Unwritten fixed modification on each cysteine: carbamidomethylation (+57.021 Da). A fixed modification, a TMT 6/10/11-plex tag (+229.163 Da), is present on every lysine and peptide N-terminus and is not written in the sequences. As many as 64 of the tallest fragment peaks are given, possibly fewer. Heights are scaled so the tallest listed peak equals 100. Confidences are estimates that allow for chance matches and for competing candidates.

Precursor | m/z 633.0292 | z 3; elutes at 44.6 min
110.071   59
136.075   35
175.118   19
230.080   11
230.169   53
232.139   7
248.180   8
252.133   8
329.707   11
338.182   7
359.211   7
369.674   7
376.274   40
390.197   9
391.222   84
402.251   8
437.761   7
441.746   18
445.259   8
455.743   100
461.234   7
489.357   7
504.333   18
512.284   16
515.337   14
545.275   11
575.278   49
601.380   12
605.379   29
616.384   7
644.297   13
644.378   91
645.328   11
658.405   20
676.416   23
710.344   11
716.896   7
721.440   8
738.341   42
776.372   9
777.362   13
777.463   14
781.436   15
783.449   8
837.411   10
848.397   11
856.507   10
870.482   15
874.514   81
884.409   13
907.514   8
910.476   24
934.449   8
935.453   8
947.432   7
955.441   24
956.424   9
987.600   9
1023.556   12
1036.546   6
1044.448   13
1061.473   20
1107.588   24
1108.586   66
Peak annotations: 376.274 [y(1)] | 504.333 [y(2)] | 605.379 [y(3)] | 676.416 [y(4)] | 777.463 [y(5)] | 874.514 [y(6)] | 437.761 [y(6)++] | 987.600 [y(7)] | 402.251 [b(2)] | 515.337 [b(3)] | 644.378 [b(4)] | 781.436 [b(5)] | 391.222 [b(5)++] | 910.476 [b(6)] | 455.743 [b(6)++] | 1023.556 [b(7)] | 512.284 [b(7)++] | 658.405 [y(4)-H2O] | 329.707 [y(4)-H2O++] | 856.507 [y(6)-H2O] | 616.384 [a(4)] | 110.071 [imm H] | 230.169 [tag ion]
Interpretation: ATIEHELPTATQK [99%]
PTMs: only the fixed ones | Calculated mass: 1896.0722 Da | Precursor error: -3.4 ppm | Explained intensity: 56% | Bond coverage: 11 of 12 | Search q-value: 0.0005 | Protein: Protein phosphatase 1 regulatory subunit 21 (PPP1R21, A0ABI7X8P7) | Protein's organism: Felis catus | Residues the ladder does not order: A1-T2

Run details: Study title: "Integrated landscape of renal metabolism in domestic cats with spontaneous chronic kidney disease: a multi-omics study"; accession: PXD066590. The specimen is from Felis catus. Conditions of this sample: material: kidney cortex. Proteins were digested with trypsin. Instrument for these spectra: Orbitrap Fusion Lumos.